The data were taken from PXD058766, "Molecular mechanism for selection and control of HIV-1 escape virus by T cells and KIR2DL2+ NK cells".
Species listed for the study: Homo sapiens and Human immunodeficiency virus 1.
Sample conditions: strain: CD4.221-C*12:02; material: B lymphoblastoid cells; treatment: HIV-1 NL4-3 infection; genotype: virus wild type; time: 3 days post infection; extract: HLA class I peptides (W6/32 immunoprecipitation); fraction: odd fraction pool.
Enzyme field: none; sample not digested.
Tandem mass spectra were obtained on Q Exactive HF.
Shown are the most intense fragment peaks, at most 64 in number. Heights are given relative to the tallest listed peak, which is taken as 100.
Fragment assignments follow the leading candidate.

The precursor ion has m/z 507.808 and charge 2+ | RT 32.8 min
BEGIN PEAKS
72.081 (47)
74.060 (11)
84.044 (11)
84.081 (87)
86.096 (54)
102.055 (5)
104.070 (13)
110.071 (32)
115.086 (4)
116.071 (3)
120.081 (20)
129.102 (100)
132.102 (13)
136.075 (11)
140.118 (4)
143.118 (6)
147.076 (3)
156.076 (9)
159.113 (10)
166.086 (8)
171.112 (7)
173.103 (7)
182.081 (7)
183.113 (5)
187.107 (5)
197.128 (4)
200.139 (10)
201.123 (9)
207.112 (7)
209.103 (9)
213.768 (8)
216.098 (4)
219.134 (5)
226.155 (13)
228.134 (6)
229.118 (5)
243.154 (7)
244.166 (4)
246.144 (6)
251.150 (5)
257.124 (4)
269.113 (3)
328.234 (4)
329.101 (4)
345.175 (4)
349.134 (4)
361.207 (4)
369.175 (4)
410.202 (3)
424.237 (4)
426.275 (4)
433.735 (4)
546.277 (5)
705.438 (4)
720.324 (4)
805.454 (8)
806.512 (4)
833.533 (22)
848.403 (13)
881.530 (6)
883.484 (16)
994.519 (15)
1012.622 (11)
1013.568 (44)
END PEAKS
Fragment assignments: y1 +Y = 182.081; y7 = 806.512; b2 +HA = 209.103; b7 = 705.438; b8 +K = 833.533; Imm-V = 72.081; Imm-K-NH3 = 84.081; Imm-L/I = 86.096; Imm-H = 110.071; Imm-Y = 136.075
Peptide call: HAIKVGVKY, uncertain
Measured neutral mass: 1013.601 Da